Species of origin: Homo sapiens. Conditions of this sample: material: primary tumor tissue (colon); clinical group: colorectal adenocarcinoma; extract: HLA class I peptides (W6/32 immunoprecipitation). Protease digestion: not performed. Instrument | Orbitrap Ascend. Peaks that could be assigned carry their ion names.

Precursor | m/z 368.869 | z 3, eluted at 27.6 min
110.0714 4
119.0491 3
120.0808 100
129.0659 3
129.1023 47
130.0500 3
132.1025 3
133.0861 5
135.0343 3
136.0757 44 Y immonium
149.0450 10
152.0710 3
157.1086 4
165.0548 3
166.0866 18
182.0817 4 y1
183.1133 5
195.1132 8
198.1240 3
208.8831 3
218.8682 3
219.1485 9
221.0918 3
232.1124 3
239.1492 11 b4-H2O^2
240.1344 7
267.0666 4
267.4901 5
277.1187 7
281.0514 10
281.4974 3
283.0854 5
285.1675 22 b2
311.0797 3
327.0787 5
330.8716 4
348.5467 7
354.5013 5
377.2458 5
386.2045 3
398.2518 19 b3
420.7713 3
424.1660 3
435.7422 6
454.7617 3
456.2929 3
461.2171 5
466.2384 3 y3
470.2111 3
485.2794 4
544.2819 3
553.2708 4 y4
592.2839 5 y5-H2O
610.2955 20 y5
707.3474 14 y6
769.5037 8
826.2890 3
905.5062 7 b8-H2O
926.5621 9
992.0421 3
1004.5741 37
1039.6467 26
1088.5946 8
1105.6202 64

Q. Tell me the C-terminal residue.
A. Tyrosine (Y)

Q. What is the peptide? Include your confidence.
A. RQLPGSQRY (confident)

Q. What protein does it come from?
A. Solute carrier organic anion transporter family member 4A1 (SLCO4A1, Q96BD0), residues 333 to 341.

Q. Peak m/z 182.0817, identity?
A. m/z 182.0817 corresponds to y1, i.e. the last residue (Y), charge 1+.

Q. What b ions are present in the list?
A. b2 and b3.

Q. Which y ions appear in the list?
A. y1, y3, y4, y5 and y6.